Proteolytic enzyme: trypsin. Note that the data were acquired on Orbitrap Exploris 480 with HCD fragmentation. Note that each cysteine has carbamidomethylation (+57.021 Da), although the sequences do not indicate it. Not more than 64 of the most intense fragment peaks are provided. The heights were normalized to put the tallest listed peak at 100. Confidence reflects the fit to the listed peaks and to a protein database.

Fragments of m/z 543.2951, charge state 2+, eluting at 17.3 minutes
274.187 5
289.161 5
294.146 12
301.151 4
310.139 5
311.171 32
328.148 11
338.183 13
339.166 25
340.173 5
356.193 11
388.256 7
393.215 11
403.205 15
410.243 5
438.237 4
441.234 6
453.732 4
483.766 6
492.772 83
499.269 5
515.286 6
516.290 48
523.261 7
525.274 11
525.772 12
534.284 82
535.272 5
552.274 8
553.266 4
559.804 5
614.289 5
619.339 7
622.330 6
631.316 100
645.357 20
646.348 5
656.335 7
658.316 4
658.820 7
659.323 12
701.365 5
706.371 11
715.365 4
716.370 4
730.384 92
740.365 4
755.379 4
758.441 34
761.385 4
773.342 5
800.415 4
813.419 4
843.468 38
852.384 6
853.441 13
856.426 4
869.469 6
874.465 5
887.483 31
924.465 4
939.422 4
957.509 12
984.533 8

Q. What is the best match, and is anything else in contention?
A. TPELEQGLAK
Chance of being right: 99%

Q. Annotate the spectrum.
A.
388.256,y4
645.357,y6
758.441,y7
887.483,y8
984.533,y9
492.772,y9^2
328.148,b3
441.234,b4
869.469,y8-H2O
483.766,y9-H2O^2
310.139,b3-H2O

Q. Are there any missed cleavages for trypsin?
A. No missed cleavages.

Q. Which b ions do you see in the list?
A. b3 and b4.